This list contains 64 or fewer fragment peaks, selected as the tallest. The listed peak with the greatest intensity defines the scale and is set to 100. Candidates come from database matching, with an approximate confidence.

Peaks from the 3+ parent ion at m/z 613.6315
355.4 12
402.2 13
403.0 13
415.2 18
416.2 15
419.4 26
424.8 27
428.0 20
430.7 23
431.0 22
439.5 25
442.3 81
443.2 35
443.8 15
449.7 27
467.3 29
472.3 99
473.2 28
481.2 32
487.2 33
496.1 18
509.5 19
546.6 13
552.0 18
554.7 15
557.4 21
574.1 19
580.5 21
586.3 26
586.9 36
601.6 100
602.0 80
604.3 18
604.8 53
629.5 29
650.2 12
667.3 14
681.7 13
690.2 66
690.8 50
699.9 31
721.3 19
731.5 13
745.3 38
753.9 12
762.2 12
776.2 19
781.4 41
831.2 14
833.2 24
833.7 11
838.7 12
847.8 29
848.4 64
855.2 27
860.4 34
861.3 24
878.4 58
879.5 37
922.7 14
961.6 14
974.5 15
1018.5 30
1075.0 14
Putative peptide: GM(+15.99)KPWMTIGTYDPPTK
Reliability: moderate
Runners-up: GMKPWM(+15.99)TIGTYDPPTK (very low)
Too few site-determining ions to place the modification firmly.
Source protein: PRIT domain-containing protein (A0AAU7BBB6)
Interpreted peaks for the first candidate:
442.3 → y4
848.4 → b7
878.4 → y8
879.5 → y8+i
481.2 → b8^2
1018.5 → b9
424.8 → b7^2
557.4 → y5
961.6 → b8
546.6 → y10^2
753.9 → y13^2

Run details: Species of origin: Dyscophus guineti. Secretions in water, C8 Sep-Pak cleanup, lyophilised, urea/DTT lysis, reduction, alkylation, trypsin digest, C18 desalting; nano-LC C18 PepMap gradient on Ultimate 3000 with Q Exactive Orbitrap, label-free DDA. Sample details: time: adult. The proteins were cleaved with trypsin. The instrument in this experiment was Q Exactive. Fragment masses are of low resolution, good to about 0.5 m/z.